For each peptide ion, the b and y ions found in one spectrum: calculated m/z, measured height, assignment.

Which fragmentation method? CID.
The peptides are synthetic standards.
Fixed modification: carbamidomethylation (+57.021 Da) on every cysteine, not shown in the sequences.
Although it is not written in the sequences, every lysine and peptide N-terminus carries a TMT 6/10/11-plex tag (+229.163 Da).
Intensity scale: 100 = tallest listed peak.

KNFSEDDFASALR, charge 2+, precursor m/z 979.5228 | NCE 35
359.24	2	y3+
446.27	2	y4+
517.31	4	y5+
587.43	14	b1+
590.32	8	b6++
647.84	19	b7++
664.38	100	y6+
686.31	1	y12++
701.47	10	b2+
721.37	7	b8++
756.89	16	b9++
779.40	67	y7+
800.41	13	b10++
835.92	9	b11++
848.54	10	b3+
892.47	16	b12++
894.43	18	y8+
935.57	7	b4+
1023.47	3	y9+
1064.61	13	b5+
1110.51	10	y10+
1179.64	69	b6+
1257.57	8	y11+
1294.67	86	b7+
1371.62	17	y12+
1441.74	4	b8+
1512.77	4	b9+
1599.81	2	b10+
1670.84	4	b11+
1783.93	15	b12+

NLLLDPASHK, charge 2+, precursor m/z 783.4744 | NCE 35
344.21	4	b1+
376.28	19	y1+
457.30	15	b2+
498.79	2	y7++
513.33	4	y2+
570.38	15	b3+
600.37	4	y3+
683.47	15	b4+
768.46	100	y5+
798.49	85	b5+
883.48	10	y6+
895.55	2	b6+
966.58	2	b7+
996.57	8	y7+
1053.61	3	b8+
1109.65	6	y8+
1190.67	6	b9+
1222.74	1	y9+

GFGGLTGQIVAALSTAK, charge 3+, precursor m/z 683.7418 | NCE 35
374.74	4	y5++
376.28	100	y1+
447.31	100	y2+
491.28	2	b3+
548.30	40	b4+
551.86	2	y9++
615.88	69	y10++
635.39	33	y4+
644.40	4	y11++
661.39	25	b5+
748.48	8	y5+
751.46	63	y13++
762.43	4	b6+
819.46	8	b7+
890.55	2	y7+
1060.60	4	b9+
1159.67	2	b10+

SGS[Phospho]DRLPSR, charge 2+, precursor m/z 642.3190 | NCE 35
317.20	3	b1+
359.20	23	y3+
372.21	3	y6++
374.22	4	b2+
455.71	5	y7++
463.22	2	b6++
472.29	31	y4+
484.22	1	y8++
511.75	3	b7++
541.22	3	b3+
555.26	7	b8++
628.39	100	y5+
656.25	53	b4+
743.42	13	y6+
812.35	12	b5+
910.41	2	y7+
925.43	17	b6+
967.44	2	y8+
1109.52	4	b8+

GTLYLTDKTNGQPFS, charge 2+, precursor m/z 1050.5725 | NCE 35
350.17	1	y3+
388.24	2	b2+
501.32	5	b3+
662.34	2	y10++
664.39	9	b4+
675.91	5	b8++
726.43	3	b9++
777.47	7	b5+
783.45	17	b10++
811.96	13	b11++
856.96	1	y13++
875.99	100	b12++
878.52	6	b6+
924.52	5	b13++
993.55	32	b7+
998.05	17	b14++
1107.60	16	y8+
1222.63	3	y9+
1323.67	5	y10+
1350.80	3	b8+
1436.76	3	y11+
1451.85	2	b9+
1565.89	1	b10+
1599.82	3	y12+
1622.92	1	b11+
1750.97	6	b12+

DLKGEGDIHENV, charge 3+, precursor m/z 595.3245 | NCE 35
345.20	6	b1+
361.17	3	y3+
408.27	3	b3++
498.23	9	y4+
501.31	15	b5++
587.33	100	b7++
611.31	35	y5+
643.87	56	b8++
712.40	68	b9++
720.39	3	y11++
776.92	32	b10++
815.54	6	b3+

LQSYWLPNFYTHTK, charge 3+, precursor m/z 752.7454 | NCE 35
239.17	1	y2++
307.69	6	y3++
343.25	3	b1+
358.22	3	y4++
376.28	16	y1+
439.75	5	y5++
471.31	3	b2+
477.32	38	y2+
513.28	5	y6++
558.34	4	b3+
570.31	2	y7++
614.38	31	y3+
618.83	43	y8++
675.37	9	y9++
715.43	33	y4+
721.41	21	b4+
768.41	2	y10++
849.95	2	y11++
878.49	22	y5+
890.46	7	b12++
893.46	3	y12++
907.49	40	b5+
940.98	14	b13++
957.49	3	y13++
1020.57	100	b6+
1025.56	5	y6+
1139.60	4	y7+
1231.67	7	b8+
1236.66	21	y8+
1349.74	1	y9+
1378.74	5	b9+
1541.80	4	b10+
1642.85	4	b11+